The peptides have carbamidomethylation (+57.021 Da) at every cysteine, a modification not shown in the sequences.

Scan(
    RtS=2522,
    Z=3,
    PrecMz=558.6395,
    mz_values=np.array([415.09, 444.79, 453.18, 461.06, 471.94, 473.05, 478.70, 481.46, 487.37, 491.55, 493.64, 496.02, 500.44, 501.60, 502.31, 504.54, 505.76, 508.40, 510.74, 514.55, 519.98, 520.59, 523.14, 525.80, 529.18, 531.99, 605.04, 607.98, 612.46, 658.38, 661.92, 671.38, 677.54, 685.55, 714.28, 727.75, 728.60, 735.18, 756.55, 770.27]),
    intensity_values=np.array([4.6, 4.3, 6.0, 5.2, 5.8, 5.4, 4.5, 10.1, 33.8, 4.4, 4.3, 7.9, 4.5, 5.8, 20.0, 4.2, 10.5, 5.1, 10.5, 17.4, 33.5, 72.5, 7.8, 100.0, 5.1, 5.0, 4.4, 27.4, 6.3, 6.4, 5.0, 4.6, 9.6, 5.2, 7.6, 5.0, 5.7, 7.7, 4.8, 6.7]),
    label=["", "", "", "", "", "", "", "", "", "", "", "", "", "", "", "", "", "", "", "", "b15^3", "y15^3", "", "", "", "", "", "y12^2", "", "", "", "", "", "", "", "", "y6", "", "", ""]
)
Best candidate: DSTRIGSAGTVRRQAV
Chance of being right: 0.90
Error: -0.1 ppm

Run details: Species sampled: Schizosaccharomyces pombe OY26. Experimental condition: strain: oy26; material: whole cell lysate; extract: in-gel digest with AspN. The sample was digested using Asp-N. Fragmentation by CID; spectra measured on LTQ Orbitrap Elite. Fragment tolerance: 0.5 m/z.